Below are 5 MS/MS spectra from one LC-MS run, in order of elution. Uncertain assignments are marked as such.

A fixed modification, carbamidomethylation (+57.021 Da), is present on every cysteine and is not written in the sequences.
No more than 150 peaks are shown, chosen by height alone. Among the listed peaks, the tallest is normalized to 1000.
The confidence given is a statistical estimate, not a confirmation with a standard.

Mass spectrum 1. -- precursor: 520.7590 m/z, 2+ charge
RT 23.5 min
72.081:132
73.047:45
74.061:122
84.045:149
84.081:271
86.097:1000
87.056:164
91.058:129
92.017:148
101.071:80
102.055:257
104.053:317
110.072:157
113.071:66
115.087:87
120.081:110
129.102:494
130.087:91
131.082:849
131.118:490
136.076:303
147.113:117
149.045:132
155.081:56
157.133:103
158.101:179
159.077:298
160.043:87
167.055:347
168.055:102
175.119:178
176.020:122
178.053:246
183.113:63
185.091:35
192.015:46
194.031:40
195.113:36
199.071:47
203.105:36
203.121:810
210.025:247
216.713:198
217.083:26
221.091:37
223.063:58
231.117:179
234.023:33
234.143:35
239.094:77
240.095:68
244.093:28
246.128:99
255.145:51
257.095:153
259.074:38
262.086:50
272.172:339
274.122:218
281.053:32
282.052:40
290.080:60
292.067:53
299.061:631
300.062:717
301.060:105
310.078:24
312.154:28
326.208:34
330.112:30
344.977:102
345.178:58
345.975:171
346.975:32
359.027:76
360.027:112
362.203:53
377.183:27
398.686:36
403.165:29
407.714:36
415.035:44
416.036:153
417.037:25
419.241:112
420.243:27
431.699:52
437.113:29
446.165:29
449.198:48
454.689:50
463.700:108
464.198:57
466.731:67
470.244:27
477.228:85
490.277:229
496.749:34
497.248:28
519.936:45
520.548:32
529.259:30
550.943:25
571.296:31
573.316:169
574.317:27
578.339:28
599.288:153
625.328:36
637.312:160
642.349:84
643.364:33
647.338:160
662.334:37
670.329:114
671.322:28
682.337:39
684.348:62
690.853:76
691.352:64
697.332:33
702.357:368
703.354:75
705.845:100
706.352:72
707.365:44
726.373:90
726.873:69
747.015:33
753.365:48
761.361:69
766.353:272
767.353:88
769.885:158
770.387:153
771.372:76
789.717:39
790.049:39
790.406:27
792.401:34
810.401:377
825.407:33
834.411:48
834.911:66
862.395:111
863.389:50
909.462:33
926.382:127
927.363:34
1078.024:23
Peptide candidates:
* MVYGLDQSK [favoured, 75%]
* something unlisted [outside chance, 25%]
Neutral mass: 1039.503 Da
Identified fragments: 147.11: y1+ +K | 234.14: y2+ +S | 362.20: y3+ +Q | 477.23: y4+ +D | 647.34: y6+ +GL | 810.40: y7+ +Y | 909.46: y8+ +V | 231.12: b2+ +MV | 129.10: y1-H2O+ | 130.09: y1-NH3+ | 345.18: y3-NH3+ | 203.12: a2+ | 72.08: immonium V | 84.05: immonium Q-NH3 | 84.08: immonium K-NH3 | 86.10: immonium L/I | 101.07: immonium Q | 104.05: immonium M | 136.08: immonium Y

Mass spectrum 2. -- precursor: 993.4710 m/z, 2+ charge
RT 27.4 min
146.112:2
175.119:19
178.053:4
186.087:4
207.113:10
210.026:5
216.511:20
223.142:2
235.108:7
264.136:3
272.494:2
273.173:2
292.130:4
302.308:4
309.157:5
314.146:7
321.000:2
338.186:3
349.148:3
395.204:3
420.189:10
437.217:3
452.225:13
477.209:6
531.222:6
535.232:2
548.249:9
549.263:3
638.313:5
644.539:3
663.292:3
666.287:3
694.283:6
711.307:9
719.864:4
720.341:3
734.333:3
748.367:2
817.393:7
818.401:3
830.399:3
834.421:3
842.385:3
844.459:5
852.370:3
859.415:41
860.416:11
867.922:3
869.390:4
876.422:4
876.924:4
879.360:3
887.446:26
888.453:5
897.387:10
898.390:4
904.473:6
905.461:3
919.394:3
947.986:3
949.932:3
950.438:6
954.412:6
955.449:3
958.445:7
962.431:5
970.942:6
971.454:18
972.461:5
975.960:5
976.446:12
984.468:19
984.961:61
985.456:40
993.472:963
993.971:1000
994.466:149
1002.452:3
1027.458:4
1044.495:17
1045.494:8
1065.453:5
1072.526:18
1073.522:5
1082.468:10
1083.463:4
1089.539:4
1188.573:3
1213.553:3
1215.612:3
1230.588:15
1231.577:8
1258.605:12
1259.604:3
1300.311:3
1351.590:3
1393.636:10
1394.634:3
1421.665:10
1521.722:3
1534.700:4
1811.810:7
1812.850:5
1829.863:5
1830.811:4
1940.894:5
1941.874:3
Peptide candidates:
* AYGQQYWGQPGNR[+28.0313]GGYR [probable, 85%]
* something unlisted [outside chance, 15%]
Neutral mass: 1984.927 Da
Identified fragments: 175.12: y1+ +R | 338.19: y2+ +Y | 395.20: y3+ +G | 452.23: y4+ +G | 904.47: y8+ | 1089.54: y10+ +GQ | 638.31: y11++ +W | 719.86: y12++ +Y | 876.42: y15++ +GQQ | 235.11: b2+ +AY | 292.13: b3+ +G | 420.19: b4+ +Q | 548.25: b5+ +Q | 711.31: b6+ +Y | 897.39: b7+ +W | 954.41: b8+ +G | 1082.47: b9+ +Q | 1534.70: b13+ | 1811.81: b16+ +GGY | 887.45: y8-NH3+ | 1072.53: y10-NH3+ | 1258.61: y11-NH3+ | 1421.67: y12-NH3+ | 867.92: y15-NH3++ | 531.22: b5-NH3+ | 694.28: b6-NH3+ | 1065.45: b9-NH3+ | 207.11: a2+ | 264.14: a3+ | 869.39: a7+ | 984.47: p-H2O++ | 984.96: p-NH3++ | 993.47: p++ | 186.09: internal-GQ | 314.15: internal-GQQ | 349.15: internal-YGQ | 477.21: internal-YGQQ | 535.23: internal-QYWG | 876.92: y15++ isotope | 888.45: y8-NH3+ isotope | 898.39: b7+ isotope | 985.46: p-NH3++ isotope | 993.97: p++ isotope | 994.47: p++ 2nd isotope | 1073.52: y10-NH3+ isotope | 1083.46: b9+ isotope | 1259.60: y11-NH3+ isotope

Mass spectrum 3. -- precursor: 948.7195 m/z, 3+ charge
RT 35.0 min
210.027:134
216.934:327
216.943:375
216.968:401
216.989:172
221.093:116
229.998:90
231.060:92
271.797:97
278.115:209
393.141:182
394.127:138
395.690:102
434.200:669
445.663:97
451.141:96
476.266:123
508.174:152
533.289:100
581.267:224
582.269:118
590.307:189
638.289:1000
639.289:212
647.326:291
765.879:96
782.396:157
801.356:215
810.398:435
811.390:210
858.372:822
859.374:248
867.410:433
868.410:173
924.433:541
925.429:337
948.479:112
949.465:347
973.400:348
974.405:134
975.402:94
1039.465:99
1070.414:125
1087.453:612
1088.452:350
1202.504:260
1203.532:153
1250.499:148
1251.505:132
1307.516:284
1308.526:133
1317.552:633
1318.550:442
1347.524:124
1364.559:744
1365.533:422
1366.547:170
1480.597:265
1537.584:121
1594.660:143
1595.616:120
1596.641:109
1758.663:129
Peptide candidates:
* R[+28.0313]GAYGGGYGGYDDYGGYNDGYGFGSDR [probable, 85%]
* something unlisted [outside chance, 15%]
Neutral mass: 2843.137 Da
Identified fragments: 434.20: y4+ | 581.27: y5+ +F | 638.29: y6+ +G | 801.36: y7+ +Y | 858.37: y8+ +G | 973.40: y9+ +D | 1087.45: y10+ +N | 1250.50: y11+ +Y | 1307.52: y12+ +G | 1364.56: y13+ +G | 476.27: b4+ | 533.29: b5+ +G | 590.31: b6+ +G | 647.33: b7+ +G | 810.40: b8+ +Y | 867.41: b9+ +G | 924.43: b10+ +G | 1202.50: b12+ +YD | 1317.55: b13+ +D | 1480.60: b14+ +Y | 1594.66: b16+ +GG | 1070.41: y10-NH3+ | 1347.52: y13-NH3+ | 782.40: a8+ | 221.09: internal-YG | 231.06: internal-DD | 278.12: internal-YN | 393.14: internal-YND | 394.13: internal-YDD | 582.27: y5+ isotope | 639.29: y6+ isotope | 859.37: y8+ isotope | 868.41: b9+ isotope | 925.43: b10+ isotope | 974.41: y9+ isotope | 975.40: y9+ 2nd isotope | 1088.45: y10+ isotope | 1251.51: y11+ isotope | 1308.53: y12+ isotope | 1318.55: b13+ isotope

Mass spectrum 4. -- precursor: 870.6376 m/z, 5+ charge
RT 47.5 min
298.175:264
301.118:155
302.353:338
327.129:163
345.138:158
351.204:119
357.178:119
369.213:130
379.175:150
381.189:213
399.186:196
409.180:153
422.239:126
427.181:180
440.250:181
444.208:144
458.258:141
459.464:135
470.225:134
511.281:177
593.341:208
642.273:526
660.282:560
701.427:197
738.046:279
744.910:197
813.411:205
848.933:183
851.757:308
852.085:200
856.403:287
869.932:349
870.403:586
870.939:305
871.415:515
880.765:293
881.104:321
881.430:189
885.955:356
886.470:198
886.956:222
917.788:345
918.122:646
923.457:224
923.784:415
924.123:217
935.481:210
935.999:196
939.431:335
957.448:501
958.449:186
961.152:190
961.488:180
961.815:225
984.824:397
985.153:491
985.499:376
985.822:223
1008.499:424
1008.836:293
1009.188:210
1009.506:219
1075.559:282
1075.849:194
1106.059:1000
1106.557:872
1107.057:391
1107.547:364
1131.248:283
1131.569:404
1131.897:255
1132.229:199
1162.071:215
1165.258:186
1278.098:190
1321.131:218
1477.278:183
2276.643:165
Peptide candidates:
* QDTVSEPVTPASLAALQSDVQPVGHDYVEEVRNDEGKVIR as its M+1 isotope [uncertain, 40%]
* QDTVSEPVTPASLAALQSDVQ[+0.9840]PVGHDYVEEVRNDEGKVIR [outside chance, 30%]
* QDTVSEPVTPASLAALQ[+0.9840]SDVQPVGHDYVEEVRNDEGKVIR [outside chance, 10%]
* something unlisted [outside chance, 20%]
Neutral mass: 4348.152 Da (M+1 peak)
Identified fragments (top candidate): 701.43: y6+ | 593.34: y10++ | 1106.06: y19++ | 813.41: y21+++ +VQ | 851.76: y22+++ +D | 880.77: y23+++ +S | 923.46: y24+++ +Q | 961.15: y25+++ +L | 984.82: y26+++ +A | 1008.50: y27+++ +A | 1131.25: y31+++ | 345.14: b3+ +QDT | 444.21: b4+ +V | 660.28: b6+ +SE | 856.40: b8+ +PV | 957.45: b9+ +T | 327.13: b3-H2O+ | 427.18: b4-NH3+ | 642.27: b6-H2O+ | 939.43: b9-H2O+ | 298.18: internal-PVT | 357.18: internal-TPAS | 369.21: internal-VTPA | 409.18: internal-VGHD | 440.25: internal-PASLA | 852.09: y22+++ isotope | 881.10: y23+++ isotope | 923.78: y24+++ isotope | 924.12: y24+++ 2nd isotope | 958.45: b9+ isotope | 961.49: y25+++ isotope | 961.82: y25+++ 2nd isotope | 985.15: y26+++ isotope | 1008.84: y27+++ isotope | 1106.56: y19++ isotope | 1107.06: y19++ 2nd isotope

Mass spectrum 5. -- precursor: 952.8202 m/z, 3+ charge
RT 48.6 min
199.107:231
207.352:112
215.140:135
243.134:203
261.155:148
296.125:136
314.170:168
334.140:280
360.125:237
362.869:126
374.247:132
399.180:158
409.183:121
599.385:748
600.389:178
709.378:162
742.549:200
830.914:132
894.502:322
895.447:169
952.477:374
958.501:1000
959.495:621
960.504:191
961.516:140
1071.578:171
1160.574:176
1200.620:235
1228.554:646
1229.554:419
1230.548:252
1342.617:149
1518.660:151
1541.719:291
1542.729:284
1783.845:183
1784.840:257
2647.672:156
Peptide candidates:
* IREYFGEFGEIEAIELPM[+15.9949]DPKLNK as its M+2 isotope [probable, 85%]
* something unlisted [outside chance, 15%]
Neutral mass: 2855.439 Da (M+2 peak)
Identified fragments: 261.16: y2+ +NK | 599.39: y5+ +PKL | 958.50: y8+ +PM[+15.9949]D | 1071.58: y9+ +L | 1200.62: y10+ +E | 1228.55: b10+ | 1541.72: b13+ +IEA | 1783.85: b15+ +IE | 894.50: y8-CH4SO+ | 215.14: internal-EI-CO | 243.13: internal-EI | 314.17: internal-IEA | 334.14: internal-FGE | 600.39: y5+ isotope | 1229.55: b10+ isotope | 1230.55: b10+ 2nd isotope | 1542.73: b13+ isotope | 1784.84: b15+ isotope

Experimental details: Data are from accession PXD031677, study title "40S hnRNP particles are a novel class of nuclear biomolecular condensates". The biological material was derived from Homo sapiens. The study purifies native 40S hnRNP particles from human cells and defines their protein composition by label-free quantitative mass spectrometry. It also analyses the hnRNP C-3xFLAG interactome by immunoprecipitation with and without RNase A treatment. Enzyme used for proteolysis: trypsin.